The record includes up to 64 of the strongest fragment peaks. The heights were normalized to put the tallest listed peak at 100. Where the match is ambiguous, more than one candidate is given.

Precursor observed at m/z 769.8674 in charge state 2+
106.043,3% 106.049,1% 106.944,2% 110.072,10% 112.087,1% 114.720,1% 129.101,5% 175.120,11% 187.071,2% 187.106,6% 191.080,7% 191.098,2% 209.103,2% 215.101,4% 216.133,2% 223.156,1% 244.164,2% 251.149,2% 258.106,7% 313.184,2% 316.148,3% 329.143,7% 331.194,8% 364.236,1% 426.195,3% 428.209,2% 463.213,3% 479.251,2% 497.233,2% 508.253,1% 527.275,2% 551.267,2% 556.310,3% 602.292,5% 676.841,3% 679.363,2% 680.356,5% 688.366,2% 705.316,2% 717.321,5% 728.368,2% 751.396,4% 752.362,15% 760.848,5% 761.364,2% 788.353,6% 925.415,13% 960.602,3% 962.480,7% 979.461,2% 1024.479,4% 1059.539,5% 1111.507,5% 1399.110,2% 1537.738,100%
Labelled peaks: 925.415 -> y10; 175.120 -> y1; 110.072 -> imm. H; 258.106 -> b3; 329.143 -> b4; 788.353 -> y9; 717.321 -> y8; 760.848 -> precursor-H2O^2+; 1111.507 -> y12; 602.292 -> y7; 1024.479 -> y11; 676.841 -> y15^2+; 463.213 -> y10^2+; 497.233 -> b6-H2O; 187.071 -> b2; 761.364 -> precursor-NH3^2+; 428.209 -> b5; 112.087 -> imm. R-NH3
Possible sequences:
  ADAAVSVHADGAGAGNR (confidence 0.99)
Modified residues: none | Theoretical neutral mass: 1537.7233 Da | Protein match: N-acetylmuramoyl-L-alanine amidase LytC (lytC, A0ABY3Z9K5) | Location: 200-216 | Protein's organism: Streptomyces rimosus | Precursor neutral mass: 1537.720 Da

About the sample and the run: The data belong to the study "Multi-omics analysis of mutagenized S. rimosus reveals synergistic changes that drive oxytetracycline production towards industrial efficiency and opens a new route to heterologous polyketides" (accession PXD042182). Taxonomy: Streptomyces rimosus subsp. rimosus. Recorded for this sample: material: cells. Digestion of the proteins employed trypsin. Mass spectrometer: Q Exactive HF. The software merged each recognised isotope cluster into one peak at charge 1.